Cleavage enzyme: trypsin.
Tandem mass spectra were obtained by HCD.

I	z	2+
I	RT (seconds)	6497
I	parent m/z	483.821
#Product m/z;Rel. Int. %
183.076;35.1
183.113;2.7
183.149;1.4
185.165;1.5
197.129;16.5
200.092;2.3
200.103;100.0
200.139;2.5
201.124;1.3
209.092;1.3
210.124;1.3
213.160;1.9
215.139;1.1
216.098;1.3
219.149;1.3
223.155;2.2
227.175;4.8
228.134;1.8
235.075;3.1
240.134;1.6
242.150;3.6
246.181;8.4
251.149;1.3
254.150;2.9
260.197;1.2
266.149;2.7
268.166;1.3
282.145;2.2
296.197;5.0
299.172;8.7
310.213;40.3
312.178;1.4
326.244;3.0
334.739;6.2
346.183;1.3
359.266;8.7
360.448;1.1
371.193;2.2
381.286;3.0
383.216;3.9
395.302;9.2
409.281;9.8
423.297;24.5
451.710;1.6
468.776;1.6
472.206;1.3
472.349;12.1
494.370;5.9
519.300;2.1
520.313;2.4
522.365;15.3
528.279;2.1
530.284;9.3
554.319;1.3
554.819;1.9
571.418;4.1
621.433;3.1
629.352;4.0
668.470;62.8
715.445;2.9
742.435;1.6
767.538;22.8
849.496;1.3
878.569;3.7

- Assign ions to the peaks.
  246.181  y(2) +VK
359.266  y(3) +I
472.349  y(4) +L
571.418  y(5) +V
668.470  y(6) +P
334.739  y(6) 2+
767.538  y(7) +V
200.103  b(2) +AQ
299.172  b(3) +V
878.569  y(8)-NH3
183.076  b(2)-NH3
282.145  b(3)-NH3
185.165  internal VL-CO
197.129  internal VP
200.139  internal QV-CO
213.160  internal VL
227.175  internal LI
228.134  internal QV
296.197  internal VPV
310.213  internal PVL
326.244  internal VLI
409.281  internal VPVL
423.297  internal PVLI
522.365  internal PVLIV

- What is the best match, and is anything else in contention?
  1. AQVPVLIVK | confident, 99%
Another precursor seems to contribute: SM[+15.9949]INDELVFAHR [z=3] - b(2) 235.075, y(2) 312.178, y(3) 383.216, y(4) 530.284, y(5) 629.352, y(6) 742.435